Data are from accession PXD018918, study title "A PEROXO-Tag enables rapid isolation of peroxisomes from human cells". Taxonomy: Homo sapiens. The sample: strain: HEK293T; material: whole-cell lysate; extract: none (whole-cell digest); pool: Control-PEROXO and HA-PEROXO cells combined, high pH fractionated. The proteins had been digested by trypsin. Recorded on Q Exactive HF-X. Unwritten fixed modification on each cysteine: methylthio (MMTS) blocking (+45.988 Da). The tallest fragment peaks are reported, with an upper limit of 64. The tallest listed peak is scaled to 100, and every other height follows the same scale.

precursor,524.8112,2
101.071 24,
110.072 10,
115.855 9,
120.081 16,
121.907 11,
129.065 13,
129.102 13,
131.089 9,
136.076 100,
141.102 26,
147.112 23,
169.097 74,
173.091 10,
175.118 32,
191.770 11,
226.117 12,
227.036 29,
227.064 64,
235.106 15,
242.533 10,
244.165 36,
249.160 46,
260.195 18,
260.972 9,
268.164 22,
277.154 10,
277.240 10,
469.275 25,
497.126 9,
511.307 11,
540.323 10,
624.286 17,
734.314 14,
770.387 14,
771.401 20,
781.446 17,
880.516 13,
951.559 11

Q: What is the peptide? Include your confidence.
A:
#1 PAVLQAPQPK (0.99)

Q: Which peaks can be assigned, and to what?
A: 101.071: Imm-Q | 129.102: y1-H2O | 141.102: a2 | 147.112: y1 | 169.097: b2 | 244.165: y2 | 268.164: b3 | 469.275: y4 | 781.446: y7 | 880.516: y8 | 951.559: y9

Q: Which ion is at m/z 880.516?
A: The signal at m/z 880.516 corresponds to y8, namely the last 8 residues (VLQAPQPK), charge 1+.